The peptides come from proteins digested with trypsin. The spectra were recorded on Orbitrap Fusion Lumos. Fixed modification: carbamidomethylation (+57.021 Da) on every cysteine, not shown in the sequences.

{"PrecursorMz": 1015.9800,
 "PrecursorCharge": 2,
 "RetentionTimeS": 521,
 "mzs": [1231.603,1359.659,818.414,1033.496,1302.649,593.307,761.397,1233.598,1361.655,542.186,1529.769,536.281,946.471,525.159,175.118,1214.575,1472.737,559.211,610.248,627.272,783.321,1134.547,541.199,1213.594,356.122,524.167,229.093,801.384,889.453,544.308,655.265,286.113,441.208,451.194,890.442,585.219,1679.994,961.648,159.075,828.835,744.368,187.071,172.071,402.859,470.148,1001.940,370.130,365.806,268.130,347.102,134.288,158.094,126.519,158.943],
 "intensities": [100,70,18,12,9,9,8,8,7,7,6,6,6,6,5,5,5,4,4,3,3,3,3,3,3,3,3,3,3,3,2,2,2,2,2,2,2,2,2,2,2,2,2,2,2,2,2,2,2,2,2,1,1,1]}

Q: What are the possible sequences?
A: DASNNGIGAPTSGAGPAGPYTR - 99%

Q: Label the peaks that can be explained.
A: 175.118 = y1; 536.281 = y4; 593.307 = y5; 761.397 = y7; 818.414 = y8; 889.453 = y9; 946.471 = y10; 1033.496 = y11; 1134.547 = y12; 1231.603 = y13; 1302.649 = y14; 1359.659 = y15; 1472.737 = y16; 1529.769 = y17; 187.071 = b2; 559.211 = b6; 158.094 = y1-NH3; 744.368 = y7-NH3; 801.384 = y8-NH3; 1213.594 = y13-H2O; 1214.575 = y13-NH3; 370.130 = b4-H2O; 541.199 = b6-H2O; 542.186 = b6-NH3; 655.265 = b7-NH3; 783.321 = b9-NH3; 159.075 = a2; 172.071 = int. NG; 229.093 = int. NN; 286.113 = int. NNG

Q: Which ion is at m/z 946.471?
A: m/z 946.471 is due to y10, that is, the last 10 residues (GAGPAGPYTR), charge 1+.

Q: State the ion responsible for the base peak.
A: m/z 1231.603 represents y13, namely the last 13 residues (PTSGAGPAGPYTR), charge 1+.

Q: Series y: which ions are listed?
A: y1, y4, y5, y7, y8, y9, y10, y11, y12, y13, y14, y15, y16 and y17.